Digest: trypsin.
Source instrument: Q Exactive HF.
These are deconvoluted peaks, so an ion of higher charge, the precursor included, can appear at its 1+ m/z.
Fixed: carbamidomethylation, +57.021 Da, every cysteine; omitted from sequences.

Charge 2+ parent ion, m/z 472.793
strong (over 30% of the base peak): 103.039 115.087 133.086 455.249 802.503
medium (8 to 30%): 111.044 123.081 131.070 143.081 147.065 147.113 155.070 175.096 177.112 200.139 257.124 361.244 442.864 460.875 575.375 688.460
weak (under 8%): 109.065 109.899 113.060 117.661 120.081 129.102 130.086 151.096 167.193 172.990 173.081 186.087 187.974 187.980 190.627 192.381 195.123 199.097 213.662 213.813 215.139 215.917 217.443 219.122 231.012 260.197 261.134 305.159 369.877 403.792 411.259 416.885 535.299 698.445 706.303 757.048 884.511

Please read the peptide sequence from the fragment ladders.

From precursor m/z 472.793 and charge 2+, the neutral mass comes to 943.571 Da.

Starting from water plus a proton (19.018), the y series reads from the C-terminus:
y1 147.113: +128.095 = K
y2 260.197: +113.084 = L/I
y3 361.244: +101.047 = T
y5 575.375: +214.131 = a gap consistent with L/I + T
y6 688.460: +113.085 = L/I
y7 802.503: +114.043 = N
From the final y ion to the whole peptide (MH+): 142.08 = tentatively A + A

b series | from N-terminus | start H+ (1.007):
b2 143.081: +142.074 = tentatively A + A
b3 257.124: +114.043 = N

Together the steps give <gap 142.074>NL<gap 214.131>TLK, with each open stretch written as its mass. L is written for L/I.

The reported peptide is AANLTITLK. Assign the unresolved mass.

The gap of 142.074 is AA, calculated 142.074.
The gap of 214.131 is TI, calculated 214.132.
Peptide mass: 943.570 Da (calculated).

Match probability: 99%
What each peak is:
115.087 a2
129.102 y1-H2O
130.086 y1-NH3
143.081 b2
147.113 y1
257.124 b3
260.197 y2
361.244 y3
575.375 y5
688.460 y6
802.503 y7